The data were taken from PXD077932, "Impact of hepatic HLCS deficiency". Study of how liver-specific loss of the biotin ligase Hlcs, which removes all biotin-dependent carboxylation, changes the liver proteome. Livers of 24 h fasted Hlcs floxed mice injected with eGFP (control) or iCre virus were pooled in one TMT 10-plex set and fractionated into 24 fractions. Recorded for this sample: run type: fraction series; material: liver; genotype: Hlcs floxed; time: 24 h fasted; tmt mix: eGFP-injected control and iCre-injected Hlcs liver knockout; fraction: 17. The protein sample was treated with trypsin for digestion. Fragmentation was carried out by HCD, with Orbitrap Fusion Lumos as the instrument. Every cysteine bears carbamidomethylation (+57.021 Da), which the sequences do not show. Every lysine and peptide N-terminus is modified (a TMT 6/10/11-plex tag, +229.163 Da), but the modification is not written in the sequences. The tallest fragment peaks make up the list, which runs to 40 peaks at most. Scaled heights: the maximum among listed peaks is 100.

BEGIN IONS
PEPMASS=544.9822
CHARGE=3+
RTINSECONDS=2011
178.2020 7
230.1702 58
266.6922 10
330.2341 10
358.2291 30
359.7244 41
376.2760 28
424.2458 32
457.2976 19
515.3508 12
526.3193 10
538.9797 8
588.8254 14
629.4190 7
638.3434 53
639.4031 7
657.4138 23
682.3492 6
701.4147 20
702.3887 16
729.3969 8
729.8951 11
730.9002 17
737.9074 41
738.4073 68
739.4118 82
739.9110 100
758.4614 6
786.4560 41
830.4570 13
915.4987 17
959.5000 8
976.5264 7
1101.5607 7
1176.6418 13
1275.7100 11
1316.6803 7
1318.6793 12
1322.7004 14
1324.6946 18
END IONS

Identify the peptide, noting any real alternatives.
QVSIEEGERK, probability 0.99

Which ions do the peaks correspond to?
376.28 -> y1 | 266.69 -> y2++ | 359.72 -> y4++ | 424.25 -> y5++ | 976.53 -> y6 | 1176.64 -> y8 | 588.83 -> y8++ | 1275.71 -> y9 | 358.23 -> b1 | 457.30 -> b2 | 657.41 -> b4 | 786.46 -> b5 | 915.50 -> b6 | 1101.56 -> b8 | 515.35 -> y2-NH3 | 701.41 -> y4-NH3 | 830.46 -> y5-NH3 | 959.50 -> y6-NH3 | 526.32 -> b3-H2O | 639.40 -> b4-H2O | 330.23 -> a1 | 629.42 -> a4 | 758.46 -> a5 | 538.98 -> prec-H2O+++ | 230.17 -> whole tag

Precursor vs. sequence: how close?
Using the theoretical m/z of 544.9822, one obtains an error of 0.0 ppm.

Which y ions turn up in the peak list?
y1, y2, y4, y5, y6, y8 and y9.

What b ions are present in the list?
b1, b2, b4, b5, b6 and b8.